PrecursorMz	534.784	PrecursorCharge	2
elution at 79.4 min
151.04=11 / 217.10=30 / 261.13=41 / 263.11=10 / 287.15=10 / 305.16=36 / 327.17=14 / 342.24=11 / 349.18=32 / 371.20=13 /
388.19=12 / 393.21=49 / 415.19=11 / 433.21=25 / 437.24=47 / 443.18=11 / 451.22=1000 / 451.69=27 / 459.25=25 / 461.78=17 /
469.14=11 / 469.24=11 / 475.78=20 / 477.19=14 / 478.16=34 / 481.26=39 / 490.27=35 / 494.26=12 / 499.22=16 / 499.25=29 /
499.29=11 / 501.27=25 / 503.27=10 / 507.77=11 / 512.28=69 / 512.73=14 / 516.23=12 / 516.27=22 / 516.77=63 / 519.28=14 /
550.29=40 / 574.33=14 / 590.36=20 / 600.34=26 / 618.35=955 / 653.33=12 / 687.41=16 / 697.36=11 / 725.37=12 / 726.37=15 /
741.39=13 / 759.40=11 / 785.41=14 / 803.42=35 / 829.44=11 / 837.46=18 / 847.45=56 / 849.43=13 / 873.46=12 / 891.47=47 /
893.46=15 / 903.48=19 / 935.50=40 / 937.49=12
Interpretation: EYILVPSTF
Assignment confidence: probable
Modifications: none; Elemental formula: C52H77N9O15; Calculated mass: 1067.5539 Da; Share of listed intensity explained: 64%; Cleavages seen: 3 of 8; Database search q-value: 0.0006; Species: Homo sapiens; Observed mass: 1067.553 Da
Explained peaks: 388.19 b3-H2O | 433.21 y4-H2O | 451.22 y4 | 501.27 b4-H2O | 519.28 b4 | 550.29 y5 | 590.36 a5 | 600.34 b5-H2O | 618.35 b5 | 903.48 b8

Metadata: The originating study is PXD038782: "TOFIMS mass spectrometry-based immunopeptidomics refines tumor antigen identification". Organism of origin: Homo sapiens. Conditions of this sample: extract: HLA ligand immunoaffinity purification; method: Orbitrap Fusion Lumos DDA. The spectra come from peptides that were not subjected to protease digestion. How were the ions fragmented? By CID.